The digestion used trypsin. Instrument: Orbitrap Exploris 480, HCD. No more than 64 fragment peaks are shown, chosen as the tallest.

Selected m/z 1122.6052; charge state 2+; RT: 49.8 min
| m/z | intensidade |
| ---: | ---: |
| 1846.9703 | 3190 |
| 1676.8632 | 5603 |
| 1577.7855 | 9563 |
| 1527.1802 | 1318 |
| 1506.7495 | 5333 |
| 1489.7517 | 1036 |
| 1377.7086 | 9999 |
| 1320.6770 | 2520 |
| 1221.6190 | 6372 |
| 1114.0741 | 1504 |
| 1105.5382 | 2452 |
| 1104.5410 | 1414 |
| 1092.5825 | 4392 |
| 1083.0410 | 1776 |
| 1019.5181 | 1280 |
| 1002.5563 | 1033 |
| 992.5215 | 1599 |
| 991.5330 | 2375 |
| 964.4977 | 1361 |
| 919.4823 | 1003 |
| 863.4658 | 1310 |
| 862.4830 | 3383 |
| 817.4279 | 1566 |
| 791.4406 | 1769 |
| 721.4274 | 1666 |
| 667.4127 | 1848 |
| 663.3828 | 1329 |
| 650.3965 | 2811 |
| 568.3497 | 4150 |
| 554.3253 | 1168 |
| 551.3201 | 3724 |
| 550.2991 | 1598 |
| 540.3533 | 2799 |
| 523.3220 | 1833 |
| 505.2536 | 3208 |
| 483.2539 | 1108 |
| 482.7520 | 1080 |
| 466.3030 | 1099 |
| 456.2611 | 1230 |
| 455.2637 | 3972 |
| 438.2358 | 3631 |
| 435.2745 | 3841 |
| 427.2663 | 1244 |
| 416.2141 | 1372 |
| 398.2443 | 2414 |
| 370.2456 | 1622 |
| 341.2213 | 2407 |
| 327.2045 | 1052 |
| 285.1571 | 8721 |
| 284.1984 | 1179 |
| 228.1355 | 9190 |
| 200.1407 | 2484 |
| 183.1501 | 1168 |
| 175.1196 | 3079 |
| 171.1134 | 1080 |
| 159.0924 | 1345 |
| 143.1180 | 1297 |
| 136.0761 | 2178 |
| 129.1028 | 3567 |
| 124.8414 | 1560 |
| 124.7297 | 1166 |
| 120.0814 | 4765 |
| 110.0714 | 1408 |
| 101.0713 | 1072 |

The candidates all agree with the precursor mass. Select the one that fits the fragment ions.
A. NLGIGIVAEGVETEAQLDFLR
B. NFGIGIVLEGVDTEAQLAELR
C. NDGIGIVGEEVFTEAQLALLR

The peptide is NLGIGIVAEGVETEAQLDFLR (A).

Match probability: 0.99
Peak annotations:
1377.71  y12
1577.79  y14
228.14  b2
285.16  b3
1221.62  y10
1676.86  y15
1506.75  y13
120.08  imm F
1092.58  y9
568.35  b6
455.26  b5
435.27  y3
551.32  b6-NH3
438.24  b5-NH3
862.48  y7
1846.97  y17
175.12  y1
650.40  b7-NH3
540.35  a6
1320.68  y11
200.14  a2
398.24  b4
341.22  int(LGIG)
991.53  y8
667.41  b7
791.44  y6
721.43  b8-NH3
370.25  a4
550.30  y4
1114.07  precursor-NH3²⁺
663.38  y5
143.12  int(LG-CO)
427.27  a5
284.20  int(LGI)
171.11  int(LG)
101.07  imm Q